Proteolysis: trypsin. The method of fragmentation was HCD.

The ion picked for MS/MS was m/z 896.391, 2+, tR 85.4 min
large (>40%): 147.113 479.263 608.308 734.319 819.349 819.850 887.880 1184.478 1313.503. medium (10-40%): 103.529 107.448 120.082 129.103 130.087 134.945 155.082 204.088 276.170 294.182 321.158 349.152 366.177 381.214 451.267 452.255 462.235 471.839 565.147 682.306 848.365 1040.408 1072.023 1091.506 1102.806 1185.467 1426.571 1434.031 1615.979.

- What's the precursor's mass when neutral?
  1790.767 Da = 2 × (m/z − 1.00728).

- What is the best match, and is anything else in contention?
  PGPNIESGNEDDDASFK (very strong, 99%)

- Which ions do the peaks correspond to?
  120.082 -> imm. F, 129.103 -> y1-H2O, 130.087 -> y1-NH3, 147.113 -> y1, 155.082 -> b2, 276.170 -> y2-H2O, 294.182 -> y2, 349.152 -> b4-NH3, 366.177 -> b4, 381.214 -> y3, 451.267 -> a5, 452.255 -> y4, 462.235 -> b5-NH3, 479.263 -> b5, 608.308 -> b6, 682.306 -> y6, 819.349 -> y15^2+, 819.850 -> y15^2+ 13C, 887.880 -> p-NH3^2+, 1040.408 -> y9, 1184.478 -> y11, 1313.503 -> y12, 1426.571 -> y13

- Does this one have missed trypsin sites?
  No missed cleavages.

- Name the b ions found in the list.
  b2, b4, b5 and b6.

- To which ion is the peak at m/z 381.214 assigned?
  Peak m/z 381.214 -> y3: the last 3 residues (SFK), charge 1+.

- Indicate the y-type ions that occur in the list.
  y1, y2, y3, y4, y6, y9, y11, y12, y13 and y15.